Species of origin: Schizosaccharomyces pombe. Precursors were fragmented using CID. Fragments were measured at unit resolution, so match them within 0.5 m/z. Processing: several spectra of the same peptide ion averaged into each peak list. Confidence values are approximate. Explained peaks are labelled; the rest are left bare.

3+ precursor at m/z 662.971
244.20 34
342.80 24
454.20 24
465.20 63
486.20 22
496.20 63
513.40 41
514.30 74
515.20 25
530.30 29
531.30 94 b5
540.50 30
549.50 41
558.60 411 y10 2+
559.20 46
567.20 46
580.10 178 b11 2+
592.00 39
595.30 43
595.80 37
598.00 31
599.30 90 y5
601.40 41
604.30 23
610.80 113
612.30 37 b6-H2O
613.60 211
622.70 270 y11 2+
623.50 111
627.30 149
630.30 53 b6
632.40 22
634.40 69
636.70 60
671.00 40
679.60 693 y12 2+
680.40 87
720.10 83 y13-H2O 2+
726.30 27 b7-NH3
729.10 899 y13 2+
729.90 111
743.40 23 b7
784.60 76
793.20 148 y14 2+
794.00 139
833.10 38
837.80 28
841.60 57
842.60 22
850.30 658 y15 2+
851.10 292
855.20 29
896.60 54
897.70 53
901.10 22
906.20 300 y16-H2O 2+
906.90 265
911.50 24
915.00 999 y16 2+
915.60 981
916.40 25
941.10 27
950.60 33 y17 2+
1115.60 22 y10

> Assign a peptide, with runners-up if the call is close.
SAENEVLEGETTQHSNNK
Estimated confidence: 99%

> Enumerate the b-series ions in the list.
b5, b6, b7 and b11.

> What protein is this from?
20S-pre-rRNA D-site endonuclease nob1 (nob1, Q9UTK0), residues 150 to 167.

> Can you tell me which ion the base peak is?
At m/z 915.00: y16 2+, corresponding to the last 16 residues (ENEVLEGETTQHSNNK), charge 2+.

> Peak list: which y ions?
y5, y10, y11, y12, y13, y14, y15, y16 and y17.